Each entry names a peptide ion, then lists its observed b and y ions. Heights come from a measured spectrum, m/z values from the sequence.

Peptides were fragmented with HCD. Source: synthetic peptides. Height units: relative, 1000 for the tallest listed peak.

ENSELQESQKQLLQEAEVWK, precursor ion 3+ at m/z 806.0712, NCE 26
(147.113 160) (y1)
(244.093 280) (b2)
(331.125 110) (b3)
(333.192 360) (y2)
(432.261 170) (y3)
(445.224 100) (y7++)
(460.167 130) (b4)
(501.766 140) (y8++)
(558.308 10) (y9++)
(561.303 120) (y4)
(573.251 90) (b5)
(587.273 130) (b10++)
(632.340 280) (y5)
(651.302 250) (b11++)
(686.385 160) (y11++)
(701.310 90) (b6)
(707.844 220) (b12++)
(750.414 100) (y12++)
(761.383 560) (y6)
(764.386 80) (b13++)
(793.930 400) (y13++)
(828.415 70) (b14++)
(830.353 50) (b7)
(858.452 560) (y14++)
(889.441 1000) (y7)
(892.937 50) (b15++)
(917.385 20) (b8)
(922.481 690) (y15++)
(928.455 320) (b16++)
(979.023 630) (y16++)
(1002.525 830) (y8)
(1043.544 190) (y17++)
(1045.443 20) (b9)
(1087.060 530) (y18++)
(1115.609 230) (y9)
(1144.082 20) (y19++)
(1173.538 40) (b10)
(1243.668 90) (y10)
(1301.597 40) (b11)

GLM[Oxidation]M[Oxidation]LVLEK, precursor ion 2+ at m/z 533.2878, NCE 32
(147.113 930) (y1)
(171.113 740) (b2)
(276.155 630) (y2)
(318.148 290) (b3)
(374.717 40) (y6++)
(389.239 820) (y3)
(448.235 1000) (y7++)
(465.184 100) (b4)
(488.308 550) (y4)
(504.777 200) (y8++)
(578.268 150) (b5)
(601.392 440) (y5)
(677.336 110) (b6)
(748.427 640) (y6)
(895.463 680) (y7)
(919.463 30) (b8)

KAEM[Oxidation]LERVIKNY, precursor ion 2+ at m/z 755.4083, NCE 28
(182.081 194) (y1)
(200.139 107) (b2)
(296.124 258) (y2)
(329.182 97) (b3)
(424.219 548) (y3)
(437.726 43) (b7++)
(487.260 118) (b8++)
(537.303 118) (y4)
(543.802 269) (b9++)
(607.850 1000) (b10++)
(664.871 753) (b11++)
(691.361 194) (y11++)
(718.344 54) (b6)
(792.473 140) (y6)
(874.445 54) (b7)
(921.515 75) (y7)
(973.514 107) (b8)
(1034.599 107) (y8)
(1086.598 408) (b9)
(1181.635 129) (y9)
(1214.693 97) (b10)
(1310.677 86) (y10)
(1381.714 97) (y11)